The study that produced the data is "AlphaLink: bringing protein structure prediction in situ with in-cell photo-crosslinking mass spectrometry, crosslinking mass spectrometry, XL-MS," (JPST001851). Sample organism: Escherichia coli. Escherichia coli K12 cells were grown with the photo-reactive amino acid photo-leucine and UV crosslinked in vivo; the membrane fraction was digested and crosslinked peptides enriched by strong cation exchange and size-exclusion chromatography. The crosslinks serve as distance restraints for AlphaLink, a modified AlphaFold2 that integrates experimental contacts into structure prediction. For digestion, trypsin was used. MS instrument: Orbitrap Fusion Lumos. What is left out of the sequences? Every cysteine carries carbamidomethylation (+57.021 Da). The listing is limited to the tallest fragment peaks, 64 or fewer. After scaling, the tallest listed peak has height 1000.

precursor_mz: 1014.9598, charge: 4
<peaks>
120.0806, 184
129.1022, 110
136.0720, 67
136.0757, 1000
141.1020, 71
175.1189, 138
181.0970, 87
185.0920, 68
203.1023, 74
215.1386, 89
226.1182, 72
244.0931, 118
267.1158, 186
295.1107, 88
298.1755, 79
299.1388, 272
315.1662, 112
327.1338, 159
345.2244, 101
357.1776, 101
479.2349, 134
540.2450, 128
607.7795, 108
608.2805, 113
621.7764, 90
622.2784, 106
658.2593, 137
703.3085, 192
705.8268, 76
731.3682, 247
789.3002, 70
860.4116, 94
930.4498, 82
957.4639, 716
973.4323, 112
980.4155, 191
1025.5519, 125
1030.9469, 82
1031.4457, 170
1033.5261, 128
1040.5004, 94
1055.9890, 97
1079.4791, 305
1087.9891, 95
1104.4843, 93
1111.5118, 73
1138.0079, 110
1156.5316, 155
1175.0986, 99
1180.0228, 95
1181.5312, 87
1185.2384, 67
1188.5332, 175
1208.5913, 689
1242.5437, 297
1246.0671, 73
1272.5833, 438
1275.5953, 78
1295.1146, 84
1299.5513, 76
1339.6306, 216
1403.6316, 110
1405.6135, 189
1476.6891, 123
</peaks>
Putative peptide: MYGEKQENVYYYITTLNENYHMPAM(ox)PEGAEEGIR (near certain, 98%)
Modified residues: oxidation on M25; Monoisotopic mass: 4055.8016 Da; Precursor mass error: +2.1 ppm; Explained intensity: 77%; Protein: Pyruvate dehydrogenase E1 component (aceE, P0AFG9); Residues: 678-711; Species: Escherichia coli; Observed mass: 4055.810 Da; Residues the ladder does not order: M1-Y2, G3-N8, Y12-I13, T15-L16, E18-H21, P23-M25, G28-E31, G32-I33
Annotation: 136.0757 immonium Y, 175.1189 y(1), 185.0920 internal-TT-H2O, 203.1023 internal-TT, 215.1386 internal-IT, 244.0931 internal-EN, 267.1158 a(2), 295.1107 b(2), 299.1388 internal-YY-CO, 315.1662 internal-GEK, 327.1338 internal-YY, 345.2244 y(3), 357.1776 internal-LNE, 479.2349 y(9)++, 540.2450 b(9)++, 621.7764 b(10)++, 622.2784 b(10)++ 13C, 703.3085 b(11)++, 731.3682 y(7), 860.4116 y(8), 957.4639 y(9), 980.4155 b(8), 1030.9469 y(18)++, 1031.4457 y(18)++ 13C, 1040.5004 y(10)-CH4SO, 1055.9890 b(17)++, 1079.4791 b(9), 1111.5118 b(18)-H2O++, 1138.0079 y(20)++, 1156.5316 y(21)-CH4SO++, 1180.0228 y(21)-NH3++, 1188.5332 y(21)++, 1208.5913 y(12)-CH4SO, 1242.5437 b(10), 1272.5833 y(12), 1339.6306 y(13)-CH4SO, 1403.6316 y(13), 1405.6135 b(11), 1476.6891 y(14)-CH4SO